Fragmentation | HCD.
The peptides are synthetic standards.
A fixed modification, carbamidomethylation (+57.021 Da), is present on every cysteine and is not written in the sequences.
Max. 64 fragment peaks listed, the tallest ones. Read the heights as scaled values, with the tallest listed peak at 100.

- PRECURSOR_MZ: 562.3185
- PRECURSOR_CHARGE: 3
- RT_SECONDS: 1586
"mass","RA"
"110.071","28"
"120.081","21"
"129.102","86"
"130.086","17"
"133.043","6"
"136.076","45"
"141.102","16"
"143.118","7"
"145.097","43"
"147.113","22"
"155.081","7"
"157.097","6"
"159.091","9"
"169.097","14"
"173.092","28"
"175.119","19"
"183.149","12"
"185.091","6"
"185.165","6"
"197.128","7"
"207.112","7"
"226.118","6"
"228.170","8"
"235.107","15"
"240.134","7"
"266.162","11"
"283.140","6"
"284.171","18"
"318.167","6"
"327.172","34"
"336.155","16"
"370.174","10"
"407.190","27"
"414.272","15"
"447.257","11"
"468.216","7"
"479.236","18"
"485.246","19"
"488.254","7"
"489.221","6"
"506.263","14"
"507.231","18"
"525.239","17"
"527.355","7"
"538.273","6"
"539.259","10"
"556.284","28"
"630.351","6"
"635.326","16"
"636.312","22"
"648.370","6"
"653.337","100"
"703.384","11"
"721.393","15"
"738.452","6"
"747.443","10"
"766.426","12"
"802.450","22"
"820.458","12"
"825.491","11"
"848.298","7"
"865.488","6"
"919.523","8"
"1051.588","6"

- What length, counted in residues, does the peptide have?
  A total of 16 residues.

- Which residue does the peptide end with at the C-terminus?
  Lysine, K.

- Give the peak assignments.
  - y1 +K, 147.11
- y2 +H, 284.17
- y4 +SN, 485.25
- y5 +A, 556.28
- y6 +P, 653.34
- y6++, 327.17
- y7 +L, 766.43
- y8 +V, 865.49
- y10 +SV, 1051.59
- b2 +TA, 173.09
- b3 +Y, 336.16
- b4 +A, 407.19
- b5 +V, 506.26
- b7 +KS, 721.39
- b8 +V, 820.46
- b9 +V, 919.52
- y1-H2O, 129.10
- y1-NH3, 130.09
- y2-H2O, 266.16
- y4-NH3, 468.22
- y5-H2O, 538.27
- y5-NH3, 539.26
- y6-H2O, 635.33
- y6-NH3, 636.31
- y6-H2O++, 318.17
- b2-H2O, 155.08
- b5-H2O, 488.25
- b7-H2O, 703.38
- b8-H2O, 802.45
- a2, 145.10
- int(PA-CO), 141.10
- int(PA), 169.10
- int(AY-CO), 207.11
- int(VK), 228.17
- int(AY), 235.11
- int(PASN), 370.17
- int(VKSV), 414.27
- int(PASNH), 507.23
- immonium H, 110.07
- immonium Y, 136.08

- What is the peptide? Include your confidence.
  TAYAVKSVVLPASNHK
Assignment confidence: near certain

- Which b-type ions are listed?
  b2, b3, b4, b5, b7, b8 and b9.

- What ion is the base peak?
  The ion y6 gives the peak at m/z 653.337; it corresponds to the last 6 residues (PASNHK), charge 1+.

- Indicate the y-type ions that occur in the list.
  y1, y2, y4, y5, y6, y7, y8 and y10.

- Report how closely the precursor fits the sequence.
  The theoretical value, m/z 562.3175, yields a relative error of +1.7 ppm.